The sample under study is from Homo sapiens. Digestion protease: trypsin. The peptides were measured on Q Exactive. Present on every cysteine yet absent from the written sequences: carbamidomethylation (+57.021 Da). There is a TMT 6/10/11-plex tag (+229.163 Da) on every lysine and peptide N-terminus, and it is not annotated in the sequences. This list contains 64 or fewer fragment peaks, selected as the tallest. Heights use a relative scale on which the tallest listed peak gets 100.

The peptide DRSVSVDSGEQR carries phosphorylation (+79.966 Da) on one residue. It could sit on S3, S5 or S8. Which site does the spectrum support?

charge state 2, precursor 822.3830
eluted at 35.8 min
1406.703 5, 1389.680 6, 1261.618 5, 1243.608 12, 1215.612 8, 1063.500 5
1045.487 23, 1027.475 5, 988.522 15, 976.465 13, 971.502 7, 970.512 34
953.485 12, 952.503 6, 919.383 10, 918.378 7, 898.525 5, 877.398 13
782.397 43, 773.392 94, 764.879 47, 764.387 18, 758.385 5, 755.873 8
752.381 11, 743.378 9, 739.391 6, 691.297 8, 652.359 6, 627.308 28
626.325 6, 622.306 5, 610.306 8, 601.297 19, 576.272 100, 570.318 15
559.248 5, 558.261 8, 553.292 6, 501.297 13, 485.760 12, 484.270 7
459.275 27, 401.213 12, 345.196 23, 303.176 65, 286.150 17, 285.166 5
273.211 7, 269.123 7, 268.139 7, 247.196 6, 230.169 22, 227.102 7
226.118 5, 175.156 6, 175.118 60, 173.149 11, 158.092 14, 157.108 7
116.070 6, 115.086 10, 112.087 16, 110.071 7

The site is S3, that is, DRS[Phospho]VSVDSGEQR. Ion(s) y_8 at 877.398 and y_9 at 976.465: match for S3, no match for S5. The modification must be on S3, not on S8, to fit y_5 at 576.272, y_8 at 877.398 and y_9 at 976.465.

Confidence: secure, 99%
Fragment ions: 112.087 [Imm-R-NH3], 157.108 [y_1-H2O], 158.092 [y_1-NH3], 175.118 [y_1], 230.169 [whole tag], 285.166 [y_2-H2O], 286.150 [y_2-NH3], 303.176 [y_2], 345.196 [b_1], 484.270 [b_2-NH3], 485.760 [b_7-H3PO4^2+], 501.297 [b_2], 558.261 [y_5-H2O], 559.248 [y_5-NH3], 570.318 [b_3-H3PO4], 576.272 [y_5], 601.297 [y_11-H3PO4^2+], 622.306 [b_10-H3PO4^2+], 691.297 [y_6], 773.392 [parent-H3PO4^2+], 877.398 [y_8], 970.512 [b_7-H3PO4], 976.465 [y_9], 1045.487 [y_10-H3PO4], 1243.608 [b_10-H3PO4]